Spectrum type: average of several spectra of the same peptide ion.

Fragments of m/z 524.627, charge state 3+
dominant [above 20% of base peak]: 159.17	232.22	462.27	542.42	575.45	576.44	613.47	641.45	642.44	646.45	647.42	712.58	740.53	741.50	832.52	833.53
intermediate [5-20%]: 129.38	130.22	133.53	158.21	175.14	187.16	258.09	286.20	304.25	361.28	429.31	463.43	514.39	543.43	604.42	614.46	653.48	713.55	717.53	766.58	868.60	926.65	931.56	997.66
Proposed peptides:
- RGQSLVVWAITEGR, almost certain, 99%
Chemical formula: C69H114N22O20; Theoretical neutral mass: 1570.8580 Da; Intensity explained: 81%; Stretches of unproven order: R1-S4
Fragment matches: 158.21 is y1-17 | 159.17 is W immonium | 175.14 is y1 | 232.22 is y2 | 361.28 is y3 | 429.31 is b4 | 462.27 is y4 | 463.43 is y4 isotope | 514.39 is a5 | 542.42 is b5 | 543.43 is b5 isotope | 575.45 is y5 | 576.44 is y5 isotope | 613.47 is a6 | 641.45 is b6 | 642.44 is b6 isotope | 646.45 is y6 | 647.42 is y6 isotope | 740.53 is b7 | 741.50 is b7 isotope | 832.52 is y7 | 833.53 is y7 isotope | 926.65 is b8 | 931.56 is y8 | 997.66 is b9

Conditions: Source species: Zea mays. Precursor fragmentation: HCD. The fragment scans are low resolution (about ±0.5 m/z).